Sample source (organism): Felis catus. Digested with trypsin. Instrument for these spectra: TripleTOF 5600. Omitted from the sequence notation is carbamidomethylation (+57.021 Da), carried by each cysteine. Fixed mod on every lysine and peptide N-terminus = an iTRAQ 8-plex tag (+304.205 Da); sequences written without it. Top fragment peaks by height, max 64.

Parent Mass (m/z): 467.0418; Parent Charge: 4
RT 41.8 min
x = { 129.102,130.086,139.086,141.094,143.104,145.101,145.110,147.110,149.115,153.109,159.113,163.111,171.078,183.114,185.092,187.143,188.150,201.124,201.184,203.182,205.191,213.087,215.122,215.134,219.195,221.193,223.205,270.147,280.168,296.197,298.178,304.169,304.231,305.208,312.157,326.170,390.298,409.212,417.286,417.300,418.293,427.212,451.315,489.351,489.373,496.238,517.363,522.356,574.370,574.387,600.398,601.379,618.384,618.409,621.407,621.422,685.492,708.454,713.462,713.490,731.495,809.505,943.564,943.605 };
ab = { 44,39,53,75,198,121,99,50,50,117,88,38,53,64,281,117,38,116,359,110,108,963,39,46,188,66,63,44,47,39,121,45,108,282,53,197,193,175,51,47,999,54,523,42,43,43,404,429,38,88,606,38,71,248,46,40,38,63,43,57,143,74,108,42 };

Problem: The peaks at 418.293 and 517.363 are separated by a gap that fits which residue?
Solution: Gap of 99.070 observed, consistent with residue mass 99.068 for valine (V).

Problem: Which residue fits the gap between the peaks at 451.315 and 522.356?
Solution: A gap of 71.041 fits alanine (A), residue mass 71.037.

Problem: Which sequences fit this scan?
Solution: LVTLPDITSVAK, confident, 99%

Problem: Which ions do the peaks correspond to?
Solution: 185.09 (internal-PD-CO), 201.12 (internal-VT), 213.09 (internal-PD), 326.17 (internal-LPD), 390.30 (a1), 418.29 (b1), 451.32 (y1), 489.37 (a2), 517.36 (b2), 522.36 (y2), 600.40 (b3-H2O), 618.41 (b3), 621.42 (y3), 708.45 (y4), 713.49 (b4-H2O), 731.50 (b4), 809.51 (y5), 943.56 (b6)

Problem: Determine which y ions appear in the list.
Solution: y1, y2, y3, y4 and y5.

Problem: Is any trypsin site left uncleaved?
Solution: The peptide contains none.

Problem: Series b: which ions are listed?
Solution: b1, b2, b3, b4 and b6.

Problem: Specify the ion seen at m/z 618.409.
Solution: At m/z 618.409: b3, corresponding to the first 3 residues (LVT), charge 1+.